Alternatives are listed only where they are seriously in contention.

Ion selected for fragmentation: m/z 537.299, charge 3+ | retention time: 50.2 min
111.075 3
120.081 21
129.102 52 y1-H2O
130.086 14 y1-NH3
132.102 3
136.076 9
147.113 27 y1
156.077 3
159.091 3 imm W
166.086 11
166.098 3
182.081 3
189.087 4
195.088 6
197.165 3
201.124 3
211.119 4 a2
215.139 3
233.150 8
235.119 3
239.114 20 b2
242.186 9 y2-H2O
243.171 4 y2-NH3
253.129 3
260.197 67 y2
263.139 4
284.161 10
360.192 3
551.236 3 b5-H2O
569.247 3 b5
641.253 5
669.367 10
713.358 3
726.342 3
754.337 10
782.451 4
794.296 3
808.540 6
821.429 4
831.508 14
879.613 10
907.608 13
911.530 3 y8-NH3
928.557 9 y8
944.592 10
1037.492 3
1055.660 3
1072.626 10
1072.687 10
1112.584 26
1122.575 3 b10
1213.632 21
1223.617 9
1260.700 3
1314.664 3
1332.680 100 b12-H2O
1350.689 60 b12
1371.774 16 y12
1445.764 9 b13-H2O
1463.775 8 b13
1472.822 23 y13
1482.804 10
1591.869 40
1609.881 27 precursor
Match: HTGSWIGLRNLDLK, probability 99%
Chemical formula: C72H116N22O20; Bond coverage: 7 of 13; Source protein: Low affinity immunoglobulin epsilon Fc receptor (FCER2, P06734); Location: 216-229; Organism: Homo sapiens; Precursor neutral mass: 1608.875 Da

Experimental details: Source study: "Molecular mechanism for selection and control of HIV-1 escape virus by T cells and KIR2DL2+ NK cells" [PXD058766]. Species in the dataset: Homo sapiens and Human immunodeficiency virus 1. The sample: strain: CD4.221-C*12:02; material: B lymphoblastoid cells; treatment: HIV-1 NL4-3 PolV472A infection; genotype: virus Pol V472A mutant; time: 3 days post infection; extract: HLA class I peptides (W6/32 immunoprecipitation); fraction: odd fraction pool. No protease was added before measurement. Acquisition instrument: Q Exactive HF.